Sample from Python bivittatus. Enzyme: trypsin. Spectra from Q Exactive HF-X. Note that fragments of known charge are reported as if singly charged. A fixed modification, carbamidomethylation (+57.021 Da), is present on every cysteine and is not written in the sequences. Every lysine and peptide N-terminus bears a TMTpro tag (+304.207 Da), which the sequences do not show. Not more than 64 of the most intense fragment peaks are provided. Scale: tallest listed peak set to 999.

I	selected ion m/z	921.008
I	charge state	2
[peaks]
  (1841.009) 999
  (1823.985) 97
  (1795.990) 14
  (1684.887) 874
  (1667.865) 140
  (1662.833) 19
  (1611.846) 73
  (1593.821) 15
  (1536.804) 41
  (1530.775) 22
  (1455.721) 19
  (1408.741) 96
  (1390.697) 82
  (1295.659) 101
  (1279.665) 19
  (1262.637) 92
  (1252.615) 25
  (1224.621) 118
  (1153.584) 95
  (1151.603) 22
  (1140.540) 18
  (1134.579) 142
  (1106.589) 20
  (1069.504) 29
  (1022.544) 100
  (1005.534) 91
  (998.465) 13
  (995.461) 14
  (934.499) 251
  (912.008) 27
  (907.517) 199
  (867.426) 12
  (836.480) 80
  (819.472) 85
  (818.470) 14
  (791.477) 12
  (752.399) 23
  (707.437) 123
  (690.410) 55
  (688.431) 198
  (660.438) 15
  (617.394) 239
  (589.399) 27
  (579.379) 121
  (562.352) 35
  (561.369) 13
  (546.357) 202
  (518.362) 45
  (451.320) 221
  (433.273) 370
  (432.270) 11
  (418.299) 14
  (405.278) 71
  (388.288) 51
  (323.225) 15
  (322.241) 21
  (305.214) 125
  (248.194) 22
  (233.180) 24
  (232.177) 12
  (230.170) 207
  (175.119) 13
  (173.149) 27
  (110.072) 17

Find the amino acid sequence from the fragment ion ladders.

The precursor's neutral mass is 1840.001 Da, given m/z 921.008 and charge 2+.

y ions: C-terminus first, starting mass water plus a proton (19.018):
y1 451.320: +432.302 = K(+304.21)
y2 579.379: +128.059 = Q
y3 707.437: +128.058 = Q
y4 836.480: +129.043 = E
y5 907.517: +71.037 = A
y6 1022.544: +115.027 = D
y7 1153.584: +131.040 = M
y8 1224.621: +71.037 = A
y9 1295.659: +71.038 = A
y10 1408.741: +113.082 = L/I
MH+ - last y ion: 432.27 = Q with the terminal +304.21

The b ions, taken from the N-terminus, build up from a proton (1.007):
b1 433.273: +432.266 = Q with the terminal +304.21
b2 546.357: +113.084 = L/I
b3 617.394: +71.037 = A
b4 688.431: +71.037 = A
b5 819.472: +131.041 = M
b6 934.499: +115.027 = D
b7 1005.534: +71.035 = A
b8 1134.579: +129.045 = E
b9 1262.637: +128.058 = Q
b10 1390.697: +128.060 = Q
From the final b ion to the whole peptide (MH+ minus water): 432.30 = K(+304.21)

The matched sequence, QLAAMDAEQQK, has a theoretical mass of 1840.001 Da. The ladders do not distinguish L from I.

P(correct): 99%
Annotation: {"1841.009": "p", "433.273": "b1", "934.499": "b6", "617.394": "b3", "451.320": "y1", "546.357": "b2", "907.517": "y5", "688.431": "b4", "1134.579": "b8", "305.214": "intact tag", "707.437": "y3", "579.379": "y2", "1224.621": "y8", "1295.659": "y9", "1022.544": "y6", "1408.741": "y10", "1153.584": "y7", "1262.637": "b9", "1005.534": "b7", "819.472": "b5", "1390.697": "b10", "836.480": "y4", "405.278": "a1", "690.410": "y3-NH3", "518.362": "a2", "562.352": "y2-NH3", "589.399": "a3", "912.008": "p-H2O(2+)", "1106.589": "a8", "660.438": "a4", "818.470": "y4-H2O", "561.369": "y2-H2O", "791.477": "a5"}